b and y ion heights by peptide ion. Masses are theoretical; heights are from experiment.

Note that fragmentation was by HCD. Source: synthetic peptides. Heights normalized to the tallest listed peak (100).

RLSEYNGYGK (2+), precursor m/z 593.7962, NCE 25
147.113, 33 <y_1+>
204.134, 90 <y_2+>
270.192, 3 <b_2+>
367.198, 17 <y_3+>
410.701, 11 <b_7++>
424.219, 22 <y_4+>
486.267, 21 <b_4+>
538.262, 9 <y_5+>
649.330, 15 <b_5+>
701.325, 14 <y_6+>
763.373, 26 <b_6+>
820.395, 56 <b_7+>
917.400, 5 <y_8+>
983.458, 100 <b_8+>
1030.484, 6 <y_9+>
1040.480, 52 <b_9+>

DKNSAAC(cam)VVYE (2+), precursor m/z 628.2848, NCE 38
148.060, 49 <y_1+>
244.129, 10 <b_2+>
294.143, 2 <b_6++>
311.124, 100 <y_2+>
358.172, 10 <b_3+>
374.158, 5 <b_7++>
445.204, 7 <b_4+>
516.241, 12 <b_5+>
587.278, 22 <b_6+>
747.309, 27 <b_7+>
846.377, 22 <b_8+>
945.446, 5 <b_9+>

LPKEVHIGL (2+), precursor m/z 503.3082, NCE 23
132.102, 4 <y_1+>
189.123, 4 <y_2+>
211.144, 8 <b_2+>
302.207, 10 <y_3+>
339.239, 2 <b_3+>
352.708, 11 <b_6++>
398.240, 25 <y_7++>
409.250, 31 <b_7++>
437.761, 15 <b_8++>
439.266, 5 <y_4+>
446.766, 100 <y_8++>
468.282, 3 <b_4+>
538.335, 4 <y_5+>
567.350, 3 <b_5+>
667.377, 6 <y_6+>
704.409, 18 <b_6+>
795.472, 19 <y_7+>
817.493, 3 <b_7+>
892.525, 12 <y_8+>

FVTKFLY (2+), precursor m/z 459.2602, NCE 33
182.081, 94 <y_1+>
247.144, 33 <b_2+>
295.165, 15 <y_2+>
442.234, 21 <y_3+>
476.287, 31 <b_4+>
570.329, 17 <y_4+>
623.355, 37 <b_5+>
671.376, 100 <y_5+>
770.445, 14 <y_6+>

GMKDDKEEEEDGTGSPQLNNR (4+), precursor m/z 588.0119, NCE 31
175.119, 6 <y_1+>
189.069, 2 <b_2+>
258.648, 2 <y_4++>
289.162, 5 <y_2+>
371.204, 100 <y_6++>
403.205, 45 <y_3+>
414.720, 2 <y_7++>
432.191, 4 <b_4+>
467.203, 2 <b_8++>
488.865, 2 <b_13+++>
516.289, 87 <y_4+>
531.724, 3 <b_9++>
547.218, 5 <b_5+>
569.233, 5 <b_16+++>
596.245, 3 <b_10++>
644.347, 46 <y_5+>
653.759, 7 <b_11++>
675.313, 4 <b_6+>
682.270, 9 <b_12++>
732.793, 7 <b_13++>
741.400, 44 <y_6+>
761.304, 16 <b_14++>
804.820, 16 <b_15++>
828.432, 1 <y_7+>
885.454, 2 <y_8+>
917.376, 3 <b_17++>
933.398, 3 <b_8+>
1062.441, 3 <b_9+>
1191.483, 3 <b_10+>
1306.510, 1 <b_11+>

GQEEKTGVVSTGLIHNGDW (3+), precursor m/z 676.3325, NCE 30
186.087, 46 <b_2+>
205.097, 68 <y_1+>
315.130, 14 <b_3+>
320.124, 18 <y_2+>
365.672, 2 <b_7++>
377.146, 2 <y_3+>
415.206, 9 <b_8++>
427.711, 2 <y_7++>
444.173, 12 <b_4+>
456.222, 4 <y_8++>
464.740, 4 <b_9++>
491.188, 7 <y_4+>
506.746, 8 <y_9++>
508.256, 4 <b_10++>
550.262, 5 <y_10++>
572.267, 8 <b_5+>
599.796, 2 <y_11++>
628.247, 62 <y_5+>
673.315, 8 <b_6+>
728.365, 2 <y_14++>
730.337, 27 <b_7+>
741.331, 36 <y_6+>
768.904, 2 <b_15++>
792.412, 5 <y_15++>
825.926, 3 <b_16++>
829.405, 100 <b_8+>
854.416, 22 <y_7+>
856.934, 3 <y_16++>
911.437, 69 <y_8+>
911.950, 28 <b_18++>
921.455, 8 <y_17++>
928.473, 29 <b_9+>
1012.485, 25 <y_9+>
1015.505, 5 <b_10+>
1099.517, 43 <y_10+>
1116.553, 3 <b_11+>
1173.575, 4 <b_12+>
1198.585, 6 <y_11+>

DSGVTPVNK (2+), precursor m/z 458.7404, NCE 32
147.113, 53 <y_1+>
203.066, 26 <b_2+>
260.088, 25 <b_3+>
261.156, 45 <y_2+>
359.156, 5 <b_4+>
360.224, 6 <y_3+>
457.277, 92 <y_4+>
558.325, 100 <y_5+>
657.393, 16 <y_6+>
714.414, 60 <y_7+>

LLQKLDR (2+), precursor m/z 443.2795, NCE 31
175.119, 61 <y_1+>
227.175, 22 <b_2+>
266.166, 3 <y_4++>
290.146, 11 <y_2+>
330.195, 12 <y_5++>
355.234, 6 <b_3+>
386.737, 49 <y_6++>
403.230, 40 <y_3+>
483.329, 1 <b_4+>
531.325, 79 <y_4+>
596.413, 2 <b_5+>
659.383, 100 <y_5+>
711.440, 5 <b_6+>
772.468, 23 <y_6+>